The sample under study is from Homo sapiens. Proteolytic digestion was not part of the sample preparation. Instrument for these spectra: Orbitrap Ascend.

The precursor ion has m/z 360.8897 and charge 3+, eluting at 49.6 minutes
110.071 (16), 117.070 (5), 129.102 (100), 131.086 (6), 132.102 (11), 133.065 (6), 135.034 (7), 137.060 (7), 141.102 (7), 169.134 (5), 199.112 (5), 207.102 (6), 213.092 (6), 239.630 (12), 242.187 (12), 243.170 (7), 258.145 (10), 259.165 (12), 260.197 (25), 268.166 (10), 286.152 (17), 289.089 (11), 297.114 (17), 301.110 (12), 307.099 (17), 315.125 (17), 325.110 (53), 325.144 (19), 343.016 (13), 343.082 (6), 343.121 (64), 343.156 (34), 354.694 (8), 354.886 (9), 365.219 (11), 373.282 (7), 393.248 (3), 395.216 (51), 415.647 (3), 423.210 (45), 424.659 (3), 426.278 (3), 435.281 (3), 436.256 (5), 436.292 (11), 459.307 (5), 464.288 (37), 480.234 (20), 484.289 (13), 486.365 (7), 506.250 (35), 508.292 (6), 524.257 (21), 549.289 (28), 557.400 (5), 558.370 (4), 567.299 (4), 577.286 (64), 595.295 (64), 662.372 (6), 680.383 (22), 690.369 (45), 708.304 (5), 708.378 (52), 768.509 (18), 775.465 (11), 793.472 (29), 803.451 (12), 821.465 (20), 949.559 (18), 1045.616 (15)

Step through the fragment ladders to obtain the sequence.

With a charge of 3+, the precursor at m/z 360.8897 amounts to 1079.647 Da as a neutral molecule.

Stepping through the y ions from the C-terminus, beginning from water plus a proton (19.018):
y1 132.102: +113.084 = L/I
y2 260.197: +128.095 = K
y3 373.282: +113.085 = L/I
y4 486.365: +113.083 = L/I
y5 557.400: +71.035 = A
Going from the last y ion to the whole peptide (MH+): 523.25 = residues not identified by this step

b ions: N-terminus first, starting mass one proton (1.007):
b2 286.152: +285.145 = a gap, perhaps E + R, or V + W
b3 423.210: +137.058 = H
b4 524.257: +101.047 = T
b5 595.295: +71.038 = A
b6 708.378: +113.083 = L/I
b7 821.465: +113.087 = L/I
b8 949.559: +128.094 = K
Gap from the last b ion to MH+ - H2O: 113.08 = L/I

That gives [gap 285.145]HTALLKL; these steps do not settle the rest. Read L as L or I.

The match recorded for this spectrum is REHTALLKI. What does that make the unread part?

The gap of 285.145 is RE, calculated 285.144.
The peptide's calculated mass is 1079.645 Da.

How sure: 98%
Ions assigned:
110.071,imm(H)
132.102,y1
242.187,y2-18
243.170,y2-17
260.197,y2
286.152,b2
354.694,b6^2+
354.886,p-18^3+
373.282,y3
395.216,a3
423.210,b3
486.365,y4
506.250,b4-18
524.257,b4
557.400,y5
567.299,a5
577.286,b5-18
595.295,b5
680.383,a6
690.369,b6-18
708.378,b6
793.472,a7
803.451,b7-18
821.465,b7
949.559,b8